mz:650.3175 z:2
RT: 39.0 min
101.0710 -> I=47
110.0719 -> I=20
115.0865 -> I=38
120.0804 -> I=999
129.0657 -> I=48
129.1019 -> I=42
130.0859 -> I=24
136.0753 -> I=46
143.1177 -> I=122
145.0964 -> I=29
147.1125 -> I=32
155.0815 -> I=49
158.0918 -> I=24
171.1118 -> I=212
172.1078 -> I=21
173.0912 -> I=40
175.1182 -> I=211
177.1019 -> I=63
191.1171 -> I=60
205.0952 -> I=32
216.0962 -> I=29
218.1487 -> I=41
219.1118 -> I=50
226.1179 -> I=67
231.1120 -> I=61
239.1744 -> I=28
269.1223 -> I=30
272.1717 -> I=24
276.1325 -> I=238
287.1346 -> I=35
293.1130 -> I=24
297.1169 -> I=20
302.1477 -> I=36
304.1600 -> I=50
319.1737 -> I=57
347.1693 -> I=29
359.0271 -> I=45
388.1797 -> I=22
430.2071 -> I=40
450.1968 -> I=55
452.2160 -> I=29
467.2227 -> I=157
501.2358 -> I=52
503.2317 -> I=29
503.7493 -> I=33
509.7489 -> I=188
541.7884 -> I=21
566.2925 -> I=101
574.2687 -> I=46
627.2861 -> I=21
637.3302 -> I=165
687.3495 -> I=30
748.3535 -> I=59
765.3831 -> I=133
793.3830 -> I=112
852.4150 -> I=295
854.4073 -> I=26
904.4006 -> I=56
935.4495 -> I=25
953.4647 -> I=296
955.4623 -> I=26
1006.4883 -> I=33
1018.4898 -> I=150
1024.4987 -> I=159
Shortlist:
1) AGFATSQAVYER - confident, 99%
Mods: none; Molecular formula: C57H86N16O19; Error: -3.9 ppm; Intensity explained: 76%; Backbone bonds with an ion: 10 of 11; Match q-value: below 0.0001; Protein: S-transferase (yqjG, A0A0K2GH94); Species: Nitrospira moscoviensis; Residues whose order the peaks leave open: A1-G2
Annotation: 101.0710 [a2] | 120.0804 [F immonium] | 129.0657 [b2] | 136.0753 [Y immonium] | 143.1177 [int(AV-CO)] | 145.0964 [int(AT-CO)] | 155.0815 [int(AT-H2O)] | 158.0918 [y1-NH3] | 171.1118 [int(AV)] | 173.0912 [int(AT)] | 175.1182 [y1] | 177.1019 [int(GF-CO)] | 191.1171 [int(FA-CO)] | 205.0952 [int(GF)] | 216.0962 [int(SQ)] | 219.1118 [int(FA)] | 276.1325 [b3] | 287.1346 [y2-NH3] | 293.1130 [int(YE)] | 304.1600 [y2] | 319.1737 [a4] | 347.1693 [b4] | 388.1797 [int(ATSQ)] | 430.2071 [b5-H2O] | 450.1968 [y3-NH3] | 467.2227 [y3] | 503.7493 [y9-H2O 2+] | 566.2925 [y4] | 637.3302 [y5] | 748.3535 [y6-NH3] | 765.3831 [y6] | 852.4150 [y7] | 935.4495 [y8-H2O] | 953.4647 [y8] | 1006.4883 [y9-H2O] | 1024.4987 [y9]

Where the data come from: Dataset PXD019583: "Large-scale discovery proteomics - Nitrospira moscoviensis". The sample was taken from Nitrospira moscoviensis. The sample: run type: fraction series; strain: M-1; genome: NZ_CP011801.1; material: cells; medium: NOB mineral salts medium with nitrite; setting: membrane bioreactor, steady state; extract: soluble protein fraction, high pH reversed-phase fractionated; fraction: high pH fraction 8. Digested with trypsin. The instrument used was Q Exactive.